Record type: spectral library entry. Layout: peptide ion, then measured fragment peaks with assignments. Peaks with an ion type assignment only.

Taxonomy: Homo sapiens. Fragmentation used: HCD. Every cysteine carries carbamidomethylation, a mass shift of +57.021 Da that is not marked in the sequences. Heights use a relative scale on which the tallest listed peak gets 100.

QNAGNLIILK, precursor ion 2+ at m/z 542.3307
129.103 44 y1-H2O
130.087 31 y1-NH3
147.113 79 y1
199.181 13 int. LI-CO
225.099 17 b2-H2O
226.083 55 b2-NH3
227.176 13 int. LI
242.187 12 y2-H2O
243.110 24 b2
260.198 74 y2
297.120 29 b3-NH3
373.282 53 y3
468.185 17 b5-NH3
486.366 28 y4
533.326 100 parent-H2O(2+)
580.286 30 b6-H2O
581.270 57 b6-NH3
599.450 22 y5
693.370 50 b7-H2O
713.494 20 y6
770.515 51 y7
806.457 34 b8-H2O
841.552 45 y8
919.533 11 b9-H2O
955.599 13 y9
Match probability: 99%